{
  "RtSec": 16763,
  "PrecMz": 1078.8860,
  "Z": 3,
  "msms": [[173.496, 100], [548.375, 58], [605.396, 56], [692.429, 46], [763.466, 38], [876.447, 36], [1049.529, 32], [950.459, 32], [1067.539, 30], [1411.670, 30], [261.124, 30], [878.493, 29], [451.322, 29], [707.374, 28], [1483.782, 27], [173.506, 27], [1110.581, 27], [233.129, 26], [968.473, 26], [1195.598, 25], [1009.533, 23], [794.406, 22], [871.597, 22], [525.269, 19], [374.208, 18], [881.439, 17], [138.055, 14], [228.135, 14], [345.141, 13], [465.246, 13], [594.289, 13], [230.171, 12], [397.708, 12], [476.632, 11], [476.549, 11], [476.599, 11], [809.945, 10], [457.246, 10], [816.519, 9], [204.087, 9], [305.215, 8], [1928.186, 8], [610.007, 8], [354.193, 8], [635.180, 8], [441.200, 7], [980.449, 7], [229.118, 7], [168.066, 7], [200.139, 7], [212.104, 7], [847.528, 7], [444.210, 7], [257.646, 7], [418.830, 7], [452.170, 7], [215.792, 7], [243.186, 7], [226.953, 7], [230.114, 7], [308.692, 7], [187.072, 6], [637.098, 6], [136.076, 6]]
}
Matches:
1) (+304.21)-C(+57.02)ELSSSVQTDINLPYLTMDASGPK(+304.21), probability 0.99
Modifications: a TMTpro tag on the N-terminus, carbamidomethylation on C1 and a TMTpro tag on K24; Precursor error: -2.6 ppm; Backbone bonds with an ion: 18 of 23; Source protein: Stress-70 protein, mitochondrial (Hspa9, P38647)
What each peak is:
mz,ion
451.322,y1 +K(+304.21)
548.375,y2 +P
605.396,y3 +G
692.429,y4 +S
763.466,y5 +A
878.493,y6 +D
1009.533,y7 +M
1110.581,y8 +T
1483.782,y11 +PYL
465.246,b1 +(+304.21)-C(+57.02)
594.289,b2 +E
707.374,b3 +L
794.406,b4 +S
881.439,b5 +S
968.473,b6 +S
1067.539,b7 +V
1195.598,b8 +Q
1411.670,b10 +TD
950.459,b6-H2O
1049.529,b7-H2O
187.072,int(DA)
200.139,int(VQ-CO)
212.104,int(QT-H2O)
228.135,int(VQ)
229.118,int(DI)
230.114,int(QT)
233.129,int(PY-CO)
261.124,int(PY)
345.141,int(QTD)
374.208,int(LPY)
444.210,int(VQTD)
136.076,immonium Y
305.215,whole tag

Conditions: Species of origin: Mus musculus. Digestion: trypsin. Fragment spectra were generated by HCD and measured on Orbitrap Fusion.